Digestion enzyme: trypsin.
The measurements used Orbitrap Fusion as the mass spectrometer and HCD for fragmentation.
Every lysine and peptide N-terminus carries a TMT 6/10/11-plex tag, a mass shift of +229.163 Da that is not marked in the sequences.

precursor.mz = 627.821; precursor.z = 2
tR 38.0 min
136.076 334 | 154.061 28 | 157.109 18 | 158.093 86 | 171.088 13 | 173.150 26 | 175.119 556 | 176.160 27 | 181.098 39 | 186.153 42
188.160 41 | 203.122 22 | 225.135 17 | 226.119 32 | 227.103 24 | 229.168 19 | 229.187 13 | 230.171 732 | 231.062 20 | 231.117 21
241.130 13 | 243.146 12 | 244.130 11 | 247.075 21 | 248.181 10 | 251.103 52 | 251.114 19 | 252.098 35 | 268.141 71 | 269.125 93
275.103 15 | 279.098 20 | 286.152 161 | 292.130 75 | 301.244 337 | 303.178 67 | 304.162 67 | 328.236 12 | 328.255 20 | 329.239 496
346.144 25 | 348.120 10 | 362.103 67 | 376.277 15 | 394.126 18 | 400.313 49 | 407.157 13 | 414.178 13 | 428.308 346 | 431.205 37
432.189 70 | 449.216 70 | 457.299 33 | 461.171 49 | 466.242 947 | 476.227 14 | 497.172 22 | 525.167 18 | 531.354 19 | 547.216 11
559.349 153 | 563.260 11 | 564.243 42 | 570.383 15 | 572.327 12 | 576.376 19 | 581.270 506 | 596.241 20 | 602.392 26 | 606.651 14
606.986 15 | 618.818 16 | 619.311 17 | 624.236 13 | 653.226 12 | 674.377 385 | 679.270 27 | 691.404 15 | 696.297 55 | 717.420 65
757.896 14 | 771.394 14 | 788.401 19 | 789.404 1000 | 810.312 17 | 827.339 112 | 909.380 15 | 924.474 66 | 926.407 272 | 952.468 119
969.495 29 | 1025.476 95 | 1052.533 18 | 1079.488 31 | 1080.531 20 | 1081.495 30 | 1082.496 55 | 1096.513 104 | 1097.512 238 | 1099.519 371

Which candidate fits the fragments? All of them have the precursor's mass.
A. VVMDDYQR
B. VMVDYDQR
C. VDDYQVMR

Result: A, VVMDDYQR.

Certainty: 99%
Annotated peaks: 136.076 -> imm(Y) | 157.109 -> y1-H2O | 158.093 -> y1-NH3 | 175.119 -> y1 | 203.122 -> int. VM-CO | 230.171 -> cleaved tag | 231.062 -> int. DD | 231.117 -> int. VM | 247.075 -> int. MD | 251.103 -> int. DY-CO | 279.098 -> int. DY | 286.152 -> y2-NH3 | 292.130 -> int. YQ | 301.244 -> a1 | 303.178 -> y2 | 329.239 -> b1 | 346.144 -> int. VMD | 362.103 -> int. MDD | 394.126 -> int. DDY | 400.313 -> a2 | 407.157 -> int. DYQ | 428.308 -> b2 | 449.216 -> y3-NH3 | 461.171 -> int. VMDD | 466.242 -> y3 | 525.167 -> int. MDDY | 531.354 -> a3 | 559.349 -> b3 | 563.260 -> y4-H2O | 564.243 -> y4-NH3 | 581.270 -> y4 | 618.818 -> p-H2O^2 | 619.311 -> p-NH3^2 | 674.377 -> b4 | 679.270 -> y5-NH3 | 696.297 -> y5 | 771.394 -> b5-H2O | 789.404 -> b5 | 810.312 -> y6-NH3 | 827.339 -> y6 | 909.380 -> y7-NH3 | 924.474 -> a6 | 926.407 -> y7 | 952.468 -> b6 | 1052.533 -> a7 | 1080.531 -> b7